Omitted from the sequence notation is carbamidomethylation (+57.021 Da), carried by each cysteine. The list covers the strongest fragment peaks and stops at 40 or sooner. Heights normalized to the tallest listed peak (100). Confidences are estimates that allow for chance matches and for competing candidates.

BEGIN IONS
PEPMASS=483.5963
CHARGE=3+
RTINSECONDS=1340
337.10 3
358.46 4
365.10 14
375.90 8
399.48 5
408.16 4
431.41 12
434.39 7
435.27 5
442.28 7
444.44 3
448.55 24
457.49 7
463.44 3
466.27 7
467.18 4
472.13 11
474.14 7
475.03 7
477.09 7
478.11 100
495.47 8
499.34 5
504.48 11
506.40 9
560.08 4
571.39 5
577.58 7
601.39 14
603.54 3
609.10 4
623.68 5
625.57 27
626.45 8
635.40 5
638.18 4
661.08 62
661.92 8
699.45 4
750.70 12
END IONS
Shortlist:
  KAIEEKDEAFIR, 99%
Chemical formula: C64H105N17O21; Explained intensity: 35%; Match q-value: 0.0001; Neutral mass: 1447.767 Da; Residues the ladder does not order: I3-E4, A9-R12
Fragment matches:
y11++: 661.08
y10++: 625.57
y8++: 504.48
b8++: 472.13
y4+: 506.40
y8-H2O++: 495.47
y6++: 375.90
b4+: 442.28
b5+: 571.39
y5+: 635.40
b6+: 699.45

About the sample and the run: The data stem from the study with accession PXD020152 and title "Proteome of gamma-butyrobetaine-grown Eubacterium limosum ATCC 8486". Sampled organism(s): Eubacterium limosum. Recorded for this sample: strain: ATCC 8486; genome: CP019962.1; material: cells; treatment: gamma-butyrobetaine as growth substrate; dose: 50 mM; medium: defined anaerobic low salt medium. Proteins were digested with trypsin. Data were collected on Orbitrap Fusion. Fragment tolerance: 0.5 m/z.